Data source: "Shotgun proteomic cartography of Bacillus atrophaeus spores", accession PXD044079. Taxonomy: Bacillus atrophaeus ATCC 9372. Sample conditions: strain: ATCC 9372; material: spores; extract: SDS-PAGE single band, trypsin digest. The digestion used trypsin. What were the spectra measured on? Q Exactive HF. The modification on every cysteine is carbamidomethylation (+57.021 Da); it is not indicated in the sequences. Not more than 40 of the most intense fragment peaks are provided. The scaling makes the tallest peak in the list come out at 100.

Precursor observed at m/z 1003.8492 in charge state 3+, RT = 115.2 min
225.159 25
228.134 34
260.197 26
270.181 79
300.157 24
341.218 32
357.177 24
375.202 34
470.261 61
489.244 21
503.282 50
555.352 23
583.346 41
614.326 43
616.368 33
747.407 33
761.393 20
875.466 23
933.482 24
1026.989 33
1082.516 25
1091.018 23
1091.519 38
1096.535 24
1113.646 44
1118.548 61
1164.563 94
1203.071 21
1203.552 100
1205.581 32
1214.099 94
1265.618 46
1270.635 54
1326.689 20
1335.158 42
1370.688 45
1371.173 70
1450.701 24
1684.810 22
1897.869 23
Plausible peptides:
1. GLVAEIVFQRPDAYNAFNEQMLNELK, high
Modifications: none
Share of listed intensity explained: 75%
Bond coverage: 17 of 25
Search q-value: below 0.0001
Residues the ladder does not order: G1-V3, P11-D12, A13-Y14, N15-A16, N18-E19, N23-E24, L25-K26
Ions assigned:
1214.099 → y20 2+
1164.563 → y19 2+
270.181 → b3
1118.548 → y9
470.261 → b5
1270.635 → y21 2+
503.282 → y4
1265.618 → y10
1370.688 → y23 2+
1113.646 → b10
1335.158 → y22 2+
583.346 → b6
1091.519 → y18 2+ iso1
375.202 → VFQ internal
228.134 → LN internal
1026.989 → y17 2+
616.368 → y5
747.407 → y6
1205.581 → y20-NH3 2+
341.218 → b4
260.197 → y2
1082.516 → y18-NH3 2+
300.157 → VAE internal
357.177 → LNE internal
1450.701 → y12
875.466 → y7
555.352 → a6
1091.018 → y18 2+
1684.810 → y14